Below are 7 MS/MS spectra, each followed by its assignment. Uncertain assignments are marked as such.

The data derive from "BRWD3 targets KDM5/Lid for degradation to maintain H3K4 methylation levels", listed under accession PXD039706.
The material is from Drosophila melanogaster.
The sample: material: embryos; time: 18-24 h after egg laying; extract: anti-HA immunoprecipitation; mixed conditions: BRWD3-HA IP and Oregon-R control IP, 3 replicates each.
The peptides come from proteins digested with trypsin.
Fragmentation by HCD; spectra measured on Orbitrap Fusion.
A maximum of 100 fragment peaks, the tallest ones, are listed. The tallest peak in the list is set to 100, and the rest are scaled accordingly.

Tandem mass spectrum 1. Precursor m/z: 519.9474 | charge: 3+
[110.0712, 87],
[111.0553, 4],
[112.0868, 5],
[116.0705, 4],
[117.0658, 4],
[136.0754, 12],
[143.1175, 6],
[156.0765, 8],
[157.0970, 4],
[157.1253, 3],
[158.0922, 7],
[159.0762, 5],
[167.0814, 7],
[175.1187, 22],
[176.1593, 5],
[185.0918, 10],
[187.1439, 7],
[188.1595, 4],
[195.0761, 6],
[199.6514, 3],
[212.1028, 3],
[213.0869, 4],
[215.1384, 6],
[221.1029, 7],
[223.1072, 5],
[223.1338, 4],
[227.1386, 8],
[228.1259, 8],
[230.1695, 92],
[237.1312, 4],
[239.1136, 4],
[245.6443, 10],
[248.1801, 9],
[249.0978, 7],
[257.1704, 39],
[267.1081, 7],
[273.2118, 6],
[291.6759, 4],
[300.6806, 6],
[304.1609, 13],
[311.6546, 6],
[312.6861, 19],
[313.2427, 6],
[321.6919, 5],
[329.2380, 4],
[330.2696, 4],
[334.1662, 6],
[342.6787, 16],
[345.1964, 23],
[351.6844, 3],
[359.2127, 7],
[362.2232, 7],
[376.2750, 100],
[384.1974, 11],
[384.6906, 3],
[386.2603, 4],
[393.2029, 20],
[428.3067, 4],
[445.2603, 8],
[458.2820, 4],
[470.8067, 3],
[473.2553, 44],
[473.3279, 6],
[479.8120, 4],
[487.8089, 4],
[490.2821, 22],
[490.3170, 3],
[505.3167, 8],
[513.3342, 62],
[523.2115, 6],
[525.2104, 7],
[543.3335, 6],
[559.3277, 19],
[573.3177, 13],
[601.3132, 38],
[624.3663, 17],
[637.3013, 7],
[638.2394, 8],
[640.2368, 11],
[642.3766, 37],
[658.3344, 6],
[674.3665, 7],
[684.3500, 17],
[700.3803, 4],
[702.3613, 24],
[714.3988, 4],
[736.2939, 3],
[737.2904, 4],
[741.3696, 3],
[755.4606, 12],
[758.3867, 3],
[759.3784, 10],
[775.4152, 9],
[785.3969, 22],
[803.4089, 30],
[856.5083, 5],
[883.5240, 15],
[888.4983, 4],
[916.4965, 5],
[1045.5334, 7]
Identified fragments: y1 +K(+229.16) at 376.2750, y2 +E at 505.3167, y3 +H at 642.3766, y3++ at 321.6919, b1 +(+229.16)-D at 345.1964, b2 +Q at 473.2553, b4 +LN at 700.3803, y3-H2O at 624.3663, y3-H2O++ at 312.6861, a2 at 445.2603, immonium H at 110.0712, cleaved tag at 230.1695
First choice: (+229.16)-DQLNSEHEK(+229.16)
Match confidence: likely
Neutral mass: 1556.820 Da

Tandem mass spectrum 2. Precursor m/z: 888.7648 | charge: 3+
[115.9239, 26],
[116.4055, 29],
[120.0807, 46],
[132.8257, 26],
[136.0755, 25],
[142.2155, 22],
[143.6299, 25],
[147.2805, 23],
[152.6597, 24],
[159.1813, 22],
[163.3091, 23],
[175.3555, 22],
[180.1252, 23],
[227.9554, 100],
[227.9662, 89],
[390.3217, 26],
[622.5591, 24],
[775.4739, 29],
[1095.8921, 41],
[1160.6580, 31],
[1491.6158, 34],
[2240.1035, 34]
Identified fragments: none made
First choice: no peptide assigned
Neutral mass: 2663.273 Da

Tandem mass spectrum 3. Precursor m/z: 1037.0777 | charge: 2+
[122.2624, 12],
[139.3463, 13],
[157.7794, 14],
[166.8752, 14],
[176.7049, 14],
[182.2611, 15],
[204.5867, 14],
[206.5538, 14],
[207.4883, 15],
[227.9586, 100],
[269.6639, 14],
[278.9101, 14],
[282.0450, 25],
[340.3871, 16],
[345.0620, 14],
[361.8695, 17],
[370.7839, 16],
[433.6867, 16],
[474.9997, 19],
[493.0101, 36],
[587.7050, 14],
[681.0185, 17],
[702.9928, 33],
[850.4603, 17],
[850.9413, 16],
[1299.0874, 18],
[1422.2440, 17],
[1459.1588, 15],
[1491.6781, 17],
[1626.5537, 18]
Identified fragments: none made
First choice: none found
Neutral mass: 2072.141 Da

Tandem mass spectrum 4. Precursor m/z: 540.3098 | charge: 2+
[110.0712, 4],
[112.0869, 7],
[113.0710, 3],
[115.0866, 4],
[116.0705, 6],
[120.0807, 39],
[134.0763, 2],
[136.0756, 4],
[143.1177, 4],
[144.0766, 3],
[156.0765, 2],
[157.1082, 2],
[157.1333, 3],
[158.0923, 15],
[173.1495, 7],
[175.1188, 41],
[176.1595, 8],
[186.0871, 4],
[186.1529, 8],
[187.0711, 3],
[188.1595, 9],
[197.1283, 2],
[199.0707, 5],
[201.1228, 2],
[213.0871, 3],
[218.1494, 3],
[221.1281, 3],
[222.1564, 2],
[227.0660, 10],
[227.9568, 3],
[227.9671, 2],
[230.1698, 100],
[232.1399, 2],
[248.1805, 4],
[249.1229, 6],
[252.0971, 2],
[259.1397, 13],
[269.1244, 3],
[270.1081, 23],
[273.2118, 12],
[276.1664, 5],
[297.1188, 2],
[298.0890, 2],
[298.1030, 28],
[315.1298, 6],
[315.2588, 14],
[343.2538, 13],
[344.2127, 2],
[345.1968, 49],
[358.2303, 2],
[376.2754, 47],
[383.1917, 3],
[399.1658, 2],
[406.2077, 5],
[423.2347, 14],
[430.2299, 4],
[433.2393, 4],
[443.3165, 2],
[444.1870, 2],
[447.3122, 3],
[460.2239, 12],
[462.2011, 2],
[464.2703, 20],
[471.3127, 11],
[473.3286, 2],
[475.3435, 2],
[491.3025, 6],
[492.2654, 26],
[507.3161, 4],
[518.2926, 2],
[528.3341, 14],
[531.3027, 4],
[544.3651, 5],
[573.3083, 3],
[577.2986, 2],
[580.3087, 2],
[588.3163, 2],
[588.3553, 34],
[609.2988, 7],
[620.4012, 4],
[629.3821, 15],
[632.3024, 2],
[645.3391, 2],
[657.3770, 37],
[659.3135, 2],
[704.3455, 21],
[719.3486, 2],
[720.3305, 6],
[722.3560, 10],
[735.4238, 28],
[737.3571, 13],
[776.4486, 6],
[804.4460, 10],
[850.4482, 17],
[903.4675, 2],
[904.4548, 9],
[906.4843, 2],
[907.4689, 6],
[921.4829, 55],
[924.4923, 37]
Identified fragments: y1 +R at 175.1188, y2 +T at 276.1664, y3 +F at 423.2347, y5 +GE at 609.2988, y6 +Q at 737.3571, b1 +(+229.16)-I at 343.2538, b2 +Q at 471.3127, b3 +G at 528.3341, b4 +E at 657.3770, b5 +F at 804.4460, y1-H2O at 157.1082, y1-NH3 at 158.0923, y2-NH3 at 259.1397, y3-NH3 at 406.2077, y6-H2O at 719.3486, y6-NH3 at 720.3305, a1 at 315.2588, a2 at 443.3165, a4 at 629.3821, a5 at 776.4486, p-H2O++ at 531.3027, internal-QGE-H2O at 297.1188, internal-QGE at 315.1298, internal-QGEF at 462.2011, immonium R-NH3 at 112.0869, immonium F at 120.0807, cleaved tag at 230.1698
First choice: (+229.16)-IQGEFTR
Match confidence: likely
Alternatives: (+229.16)-LQGEFTR (unlikely)
Mass alone cannot separate the I and L versions.
Neutral mass: 1078.605 Da

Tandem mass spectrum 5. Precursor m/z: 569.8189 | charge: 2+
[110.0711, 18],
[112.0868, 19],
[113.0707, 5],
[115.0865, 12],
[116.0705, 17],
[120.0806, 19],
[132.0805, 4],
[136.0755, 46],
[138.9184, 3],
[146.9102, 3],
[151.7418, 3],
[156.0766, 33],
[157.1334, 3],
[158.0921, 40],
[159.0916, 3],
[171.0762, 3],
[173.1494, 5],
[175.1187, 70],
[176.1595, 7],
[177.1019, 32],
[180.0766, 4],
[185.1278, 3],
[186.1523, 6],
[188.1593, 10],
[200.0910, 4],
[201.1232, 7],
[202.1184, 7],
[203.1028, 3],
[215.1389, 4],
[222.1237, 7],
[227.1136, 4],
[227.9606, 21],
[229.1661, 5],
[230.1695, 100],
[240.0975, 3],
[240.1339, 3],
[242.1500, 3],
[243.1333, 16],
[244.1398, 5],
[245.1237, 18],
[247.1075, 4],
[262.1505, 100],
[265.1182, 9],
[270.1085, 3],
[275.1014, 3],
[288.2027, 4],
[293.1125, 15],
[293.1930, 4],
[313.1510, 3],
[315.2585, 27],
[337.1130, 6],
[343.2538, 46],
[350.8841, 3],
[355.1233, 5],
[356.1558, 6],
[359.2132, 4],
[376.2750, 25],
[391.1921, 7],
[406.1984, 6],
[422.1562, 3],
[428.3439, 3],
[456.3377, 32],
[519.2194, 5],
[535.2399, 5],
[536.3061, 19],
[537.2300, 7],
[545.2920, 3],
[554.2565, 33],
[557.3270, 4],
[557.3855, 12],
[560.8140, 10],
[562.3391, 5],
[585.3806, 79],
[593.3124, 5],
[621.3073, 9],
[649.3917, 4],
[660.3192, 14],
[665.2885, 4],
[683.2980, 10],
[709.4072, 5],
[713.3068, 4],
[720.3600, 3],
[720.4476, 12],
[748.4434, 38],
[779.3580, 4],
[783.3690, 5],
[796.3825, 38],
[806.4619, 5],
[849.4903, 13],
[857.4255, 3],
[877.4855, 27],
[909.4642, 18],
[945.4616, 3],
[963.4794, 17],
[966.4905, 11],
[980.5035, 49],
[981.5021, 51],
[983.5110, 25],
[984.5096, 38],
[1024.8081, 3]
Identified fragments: y1 +R at 175.1187, y2 +S at 262.1505, y3 +E at 391.1921, y4 +Y at 554.2565, y5 +E at 683.2980, y6 +L at 796.3825, b1 +(+229.16)-I at 343.2538, b2 +L at 456.3377, b3 +E at 585.3806, b4 +Y at 748.4434, b5 +E at 877.4855, y1-NH3 at 158.0921, y2-H2O at 244.1398, y2-NH3 at 245.1237, y4-NH3 at 537.2300, y5-H2O at 665.2885, y6-NH3 at 779.3580, a1 at 315.2585, a2 at 428.3439, a3 at 557.3855, a4 at 720.4476, a5 at 849.4903, p-H2O++ at 560.8140, internal-LE-CO at 215.1389, internal-LE at 243.1333, internal-EY-CO at 265.1182, internal-EY-H2O at 275.1014, internal-EY at 293.1125, internal-LEY at 406.1984, internal-EYE at 422.1562, internal-LEYE at 535.2399, immonium R-NH3 at 112.0868, immonium Y at 136.0755, cleaved tag at 230.1695
First choice: (+229.16)-ILEYESR
Match confidence: probable
PTMs: a TMT 6/10/11-plex tag on the N-terminus | Formula: C48[13C]4H84N11[15N]O16 | Mass error: -0.0 ppm | Protein match: Cullin-2 (Cul2, Q9V9R2) | Location: 254-260 | Neutral mass: 1137.623 Da | Residues whose order the peaks leave open: none

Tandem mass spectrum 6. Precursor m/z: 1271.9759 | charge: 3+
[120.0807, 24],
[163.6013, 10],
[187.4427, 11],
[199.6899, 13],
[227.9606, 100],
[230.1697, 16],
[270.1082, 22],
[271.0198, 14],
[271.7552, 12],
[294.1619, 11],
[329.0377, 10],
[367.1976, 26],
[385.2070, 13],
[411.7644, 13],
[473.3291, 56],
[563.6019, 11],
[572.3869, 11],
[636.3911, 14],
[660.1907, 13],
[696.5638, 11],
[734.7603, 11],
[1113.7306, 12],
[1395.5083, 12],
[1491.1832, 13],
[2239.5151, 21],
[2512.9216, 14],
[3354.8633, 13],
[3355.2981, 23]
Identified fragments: none made
First choice: no confident match
Neutral mass: 3812.906 Da

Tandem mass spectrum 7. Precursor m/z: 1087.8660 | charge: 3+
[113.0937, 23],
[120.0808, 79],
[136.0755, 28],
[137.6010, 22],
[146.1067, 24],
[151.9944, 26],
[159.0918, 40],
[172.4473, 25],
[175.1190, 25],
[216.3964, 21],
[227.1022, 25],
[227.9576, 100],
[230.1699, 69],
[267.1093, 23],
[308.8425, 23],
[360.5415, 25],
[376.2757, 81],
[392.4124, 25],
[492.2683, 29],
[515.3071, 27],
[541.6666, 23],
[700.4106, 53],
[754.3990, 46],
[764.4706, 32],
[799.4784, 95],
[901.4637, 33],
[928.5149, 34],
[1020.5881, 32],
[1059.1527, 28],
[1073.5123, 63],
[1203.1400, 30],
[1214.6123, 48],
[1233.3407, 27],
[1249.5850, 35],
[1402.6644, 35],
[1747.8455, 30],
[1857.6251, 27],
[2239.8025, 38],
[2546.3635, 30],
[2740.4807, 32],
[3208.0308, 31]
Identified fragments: y1 +R at 175.1190, y10 at 1249.5850, b2 +(+229.16)-FD at 492.2683, b4 +YV at 754.3990, b5 +F at 901.4637, b7 +GD at 1073.5123, b10 +LTD at 1402.6644, immonium F at 120.0808, immonium Y at 136.0755, immonium W at 159.0918, cleaved tag at 230.1699
First choice: (+229.16)-FDYVFGDLTDIPITDAPEGETWDFIR
Match confidence: probable
PTMs: a TMT 6/10/11-plex tag on the N-terminus | Formula: C149[13C]4H218N31[15N]O47 | Mass error: +0.2 ppm | Neutral mass: 3260.576 Da | Residues whose order the peaks leave open: F1-D2, Y3-V4, G6-D7, L8-D10, I11-A16, P17-I25